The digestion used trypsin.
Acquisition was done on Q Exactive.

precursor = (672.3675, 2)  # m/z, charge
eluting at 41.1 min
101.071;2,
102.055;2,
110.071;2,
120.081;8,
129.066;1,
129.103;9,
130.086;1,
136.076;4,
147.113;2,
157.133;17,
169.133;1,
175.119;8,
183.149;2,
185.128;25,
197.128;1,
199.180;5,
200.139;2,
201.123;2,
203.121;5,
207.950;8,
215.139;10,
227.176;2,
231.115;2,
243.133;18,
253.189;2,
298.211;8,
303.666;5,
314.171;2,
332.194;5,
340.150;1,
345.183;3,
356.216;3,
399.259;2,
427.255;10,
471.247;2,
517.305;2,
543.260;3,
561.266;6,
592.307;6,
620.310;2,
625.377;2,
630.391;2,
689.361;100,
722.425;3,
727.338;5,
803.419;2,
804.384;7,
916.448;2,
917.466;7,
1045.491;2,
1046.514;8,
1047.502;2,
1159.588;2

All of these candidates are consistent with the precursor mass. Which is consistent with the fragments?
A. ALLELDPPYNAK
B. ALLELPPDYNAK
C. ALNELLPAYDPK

A. Matching b and y ions: 12 for A, 9 for B and 4 for C.

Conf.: very strong, 99%
Peak labels: 102.055 [Imm-E] | 129.103 [y1-H2O] | 130.086 [y1-NH3] | 136.076 [Imm-Y] | 147.113 [y1] | 157.133 [a2] | 185.128 [b2] | 199.180 [int(LL-CO)] | 200.139 [y2-H2O] | 201.123 [y2-NH3] | 215.139 [int(LE-CO)] | 227.176 [int(LL)] | 243.133 [int(LE)] | 298.211 [b3] | 332.194 [y3] | 345.183 [y6 2+] | 356.216 [int(LLE)] | 399.259 [a4] | 427.255 [b4] | 471.247 [int(LELD)] | 592.307 [y5] | 689.361 [y6] | 804.384 [y7] | 917.466 [y8] | 1046.514 [y9] | 1159.588 [y10]